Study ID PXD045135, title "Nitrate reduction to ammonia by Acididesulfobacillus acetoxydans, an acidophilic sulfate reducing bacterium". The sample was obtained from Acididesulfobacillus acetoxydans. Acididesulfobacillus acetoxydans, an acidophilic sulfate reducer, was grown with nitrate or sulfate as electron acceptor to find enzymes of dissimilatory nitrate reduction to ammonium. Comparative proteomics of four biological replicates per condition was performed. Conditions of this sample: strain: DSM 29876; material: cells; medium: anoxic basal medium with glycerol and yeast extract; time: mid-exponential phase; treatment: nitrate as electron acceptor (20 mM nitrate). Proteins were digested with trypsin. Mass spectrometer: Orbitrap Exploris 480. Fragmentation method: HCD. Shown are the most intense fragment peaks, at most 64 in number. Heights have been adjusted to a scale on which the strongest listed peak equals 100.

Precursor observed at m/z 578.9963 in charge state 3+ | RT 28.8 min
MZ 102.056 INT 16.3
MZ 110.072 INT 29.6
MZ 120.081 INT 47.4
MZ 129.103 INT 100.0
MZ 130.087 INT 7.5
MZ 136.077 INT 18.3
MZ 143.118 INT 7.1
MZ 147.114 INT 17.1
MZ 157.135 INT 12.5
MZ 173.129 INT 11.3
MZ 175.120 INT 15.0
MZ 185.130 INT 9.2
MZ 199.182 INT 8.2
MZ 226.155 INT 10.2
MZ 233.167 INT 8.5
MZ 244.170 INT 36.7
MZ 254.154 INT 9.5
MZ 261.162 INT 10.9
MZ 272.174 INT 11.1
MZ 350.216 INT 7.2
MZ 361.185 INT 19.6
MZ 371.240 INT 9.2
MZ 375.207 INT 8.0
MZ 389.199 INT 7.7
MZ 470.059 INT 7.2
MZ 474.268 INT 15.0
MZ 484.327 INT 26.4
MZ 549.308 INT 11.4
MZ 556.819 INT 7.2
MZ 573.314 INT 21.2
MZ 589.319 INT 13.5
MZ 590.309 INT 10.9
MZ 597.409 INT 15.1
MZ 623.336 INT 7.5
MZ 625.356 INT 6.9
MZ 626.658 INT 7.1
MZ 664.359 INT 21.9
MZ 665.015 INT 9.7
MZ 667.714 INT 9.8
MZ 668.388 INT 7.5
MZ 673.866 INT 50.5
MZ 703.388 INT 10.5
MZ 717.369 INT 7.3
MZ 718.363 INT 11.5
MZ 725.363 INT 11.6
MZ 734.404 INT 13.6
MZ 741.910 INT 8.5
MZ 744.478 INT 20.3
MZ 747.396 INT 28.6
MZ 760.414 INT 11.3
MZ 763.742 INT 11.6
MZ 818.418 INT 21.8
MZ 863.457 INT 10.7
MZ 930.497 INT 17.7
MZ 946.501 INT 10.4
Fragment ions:
m/z 120.081: imm. F
m/z 129.103: y1-H2O
m/z 130.087: y1-NH3
m/z 147.114: y1
m/z 226.155: y2-H2O
m/z 244.170: y2
m/z 254.154: int PGV
m/z 272.174: b5^2
m/z 371.240: b3-H2O
m/z 375.207: y3
m/z 573.314: p-NH3^3
m/z 590.309: y5
m/z 673.866: y12^2
m/z 703.388: y6
m/z 747.396: y13^2
m/z 818.418: y7
m/z 946.501: y8
Candidates, best first:
1) KIFPGVFKDLSQMPK	very high, 99%
PTMs: none | Chemical formula: C82H131N19O20S | Cleavages seen: 10 of 14 | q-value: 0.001 | From protein: UPF0182 protein DEACI_2539 (DEACI_2539, A0A8S0W8K1) | Protein positions: 633-647 | Measured neutral mass: 1733.967 Da | Order taken from the database: K1-I2, P4-G5, V6-F7, S11-Q12
Likely also present: AHLLNGQEQFLLVPR (3+, m/z 579.00): y1 175.120, y4 484.327, y5 597.409, b7 734.404, y6 744.478